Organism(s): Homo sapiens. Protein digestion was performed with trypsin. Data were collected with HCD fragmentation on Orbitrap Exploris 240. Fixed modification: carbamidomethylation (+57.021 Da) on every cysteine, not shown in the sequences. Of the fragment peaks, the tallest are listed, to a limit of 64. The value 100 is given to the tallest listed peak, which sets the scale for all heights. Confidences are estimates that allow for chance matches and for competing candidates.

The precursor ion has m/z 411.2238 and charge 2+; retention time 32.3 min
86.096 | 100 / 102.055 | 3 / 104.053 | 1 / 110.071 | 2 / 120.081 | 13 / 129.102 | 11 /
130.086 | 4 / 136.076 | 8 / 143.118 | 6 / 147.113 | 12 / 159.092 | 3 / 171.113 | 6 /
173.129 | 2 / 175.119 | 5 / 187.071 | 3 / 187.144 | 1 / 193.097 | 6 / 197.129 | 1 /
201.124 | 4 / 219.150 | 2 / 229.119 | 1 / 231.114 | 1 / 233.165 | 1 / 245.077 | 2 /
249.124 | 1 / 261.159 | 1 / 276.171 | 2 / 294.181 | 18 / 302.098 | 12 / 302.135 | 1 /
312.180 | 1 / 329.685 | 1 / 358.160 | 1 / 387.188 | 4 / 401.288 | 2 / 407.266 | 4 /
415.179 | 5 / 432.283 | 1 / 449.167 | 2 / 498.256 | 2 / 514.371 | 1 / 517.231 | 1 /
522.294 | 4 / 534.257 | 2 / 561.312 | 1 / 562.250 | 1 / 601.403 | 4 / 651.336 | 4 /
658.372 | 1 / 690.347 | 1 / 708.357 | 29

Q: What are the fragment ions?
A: 147.11 (y1 +K) | 294.18 (y2 +F) | 407.27 (y3 +I) | 522.29 (y4 +D) | 651.34 (y5 +E) | 708.36 (y6 +G) | 171.11 (b2 +LG) | 415.18 (b4 +ED) | 129.10 (y1-H2O) | 130.09 (y1-NH3) | 276.17 (y2-H2O) | 690.35 (y6-H2O) | 143.12 (a2) | 387.19 (a4) | 187.07 (internal GE) | 201.12 (internal DI-CO) | 229.12 (internal DI) | 233.17 (internal IF-CO) | 245.08 (internal ED) | 261.16 (internal IF) | 302.10 (internal GED) | 358.16 (internal EDI) | 86.10 (imm(L/I)) | 102.06 (imm(E)) | 120.08 (imm(F))

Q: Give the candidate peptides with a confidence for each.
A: LGEDIFK (prob. 99%)

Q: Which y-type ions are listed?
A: y1, y2, y3, y4, y5 and y6.

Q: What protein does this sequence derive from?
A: Coiled-coil domain-containing protein 138 (CCDC138, Q96M89), residues 452 to 458.